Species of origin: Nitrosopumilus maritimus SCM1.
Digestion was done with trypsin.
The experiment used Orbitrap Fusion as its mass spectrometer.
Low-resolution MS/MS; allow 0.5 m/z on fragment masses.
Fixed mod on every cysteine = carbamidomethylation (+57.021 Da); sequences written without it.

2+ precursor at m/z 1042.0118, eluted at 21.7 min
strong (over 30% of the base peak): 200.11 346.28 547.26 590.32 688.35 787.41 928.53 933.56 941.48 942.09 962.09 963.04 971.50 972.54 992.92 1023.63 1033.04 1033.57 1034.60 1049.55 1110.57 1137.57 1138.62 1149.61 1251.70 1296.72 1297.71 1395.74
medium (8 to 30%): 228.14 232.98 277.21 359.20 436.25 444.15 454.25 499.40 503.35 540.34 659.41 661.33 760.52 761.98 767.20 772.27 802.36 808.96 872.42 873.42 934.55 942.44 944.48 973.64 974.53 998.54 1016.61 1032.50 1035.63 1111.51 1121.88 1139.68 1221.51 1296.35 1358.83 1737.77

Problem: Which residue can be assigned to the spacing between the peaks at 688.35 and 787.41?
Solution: The peaks are 99.06 apart, matching valine (V) with residue mass 99.07.

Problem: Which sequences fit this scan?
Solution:
- VKDSEEVFDTTLEEDAKK, 99%

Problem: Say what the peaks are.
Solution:
- 200.11: a2
- 228.14: b2
- 346.28: y3
- 590.32: y5
- 688.35: b6
- 787.41: b7
- 928.53: y16++
- 933.56: y8
- 992.92: y17++
- 1016.61: y9-H2O
- 1032.50: b9-NH3
- 1033.04: precursor-H2O++
- 1034.60: y9
- 1035.63: y9 isotope
- 1049.55: b9
- 1149.61: y10
- 1251.70: b11
- 1296.72: y11
- 1297.71: y11 isotope
- 1395.74: y12
- 1737.77: b15

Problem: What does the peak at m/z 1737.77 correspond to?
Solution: The peak at m/z 1737.77 comes from b15, that is, the first 15 residues (VKDSEEVFDTTLEED), charge 1+.